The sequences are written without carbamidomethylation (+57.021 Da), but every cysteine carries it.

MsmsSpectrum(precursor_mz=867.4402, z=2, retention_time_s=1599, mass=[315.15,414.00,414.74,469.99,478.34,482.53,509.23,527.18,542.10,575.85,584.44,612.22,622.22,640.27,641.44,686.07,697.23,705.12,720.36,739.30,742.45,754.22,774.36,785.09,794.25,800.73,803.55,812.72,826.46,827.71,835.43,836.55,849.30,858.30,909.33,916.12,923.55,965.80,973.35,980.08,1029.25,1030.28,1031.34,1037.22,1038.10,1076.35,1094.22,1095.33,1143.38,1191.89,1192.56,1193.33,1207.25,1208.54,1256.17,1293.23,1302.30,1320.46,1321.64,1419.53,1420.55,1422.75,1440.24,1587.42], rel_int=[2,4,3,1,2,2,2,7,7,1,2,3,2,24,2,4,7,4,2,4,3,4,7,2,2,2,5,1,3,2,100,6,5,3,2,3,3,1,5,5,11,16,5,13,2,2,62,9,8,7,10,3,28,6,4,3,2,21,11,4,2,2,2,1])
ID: ADKVLIGGGM(+15.99)AYTFM(+15.99)K, 99%
PTMs: oxidation on M10 and oxidation on M15
Elemental formula: C77H124N18O23S2
Calculated monoisotopic mass: 1732.8528 Da
Precursor error: +7.5 ppm
Share of listed intensity explained: 52%
Bonds covered: 9 of 15
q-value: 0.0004
From protein: Phosphoglycerate kinase (pgk, A0A2T5IN96)
Residues: 217-232
Ions assigned: 1094.22 y10, 1207.25 y11, 640.27 b6, 1320.46 y12, 1037.22 y9, 1029.25 b11, 1321.64 y12 isotope, 1192.56 b12, 1095.33 y10 isotope, 542.10 y4, 774.36 y14 2+, 697.23 b7, 527.18 b5, 705.12 y5, 414.00 b4, 754.22 b8, 1419.53 y13, 612.22 a6, 858.30 p-H2O 2+, 641.44 b6 isotope, 794.25 b9-NH3, 622.22 b6-H2O, 1420.55 y13 isotope, 1038.10 y9 isotope

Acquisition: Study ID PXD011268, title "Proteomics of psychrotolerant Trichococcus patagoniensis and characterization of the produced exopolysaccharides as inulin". The sample comes from Trichococcus patagoniensis. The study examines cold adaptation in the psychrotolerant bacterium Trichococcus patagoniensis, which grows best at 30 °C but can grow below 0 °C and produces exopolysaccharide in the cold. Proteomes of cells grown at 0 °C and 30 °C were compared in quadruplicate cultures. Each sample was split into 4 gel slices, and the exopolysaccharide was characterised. Recorded for this sample: strain: DSM 18806T; material: cells; treatment: growth at 0 °C; extract: French press lysate, in-gel tryptic digest; fraction: gel slice c. The digest was prepared with trypsin. Instrument: LTQ Orbitrap, CID. Low-resolution MS/MS; allow 0.5 m/z on fragment masses.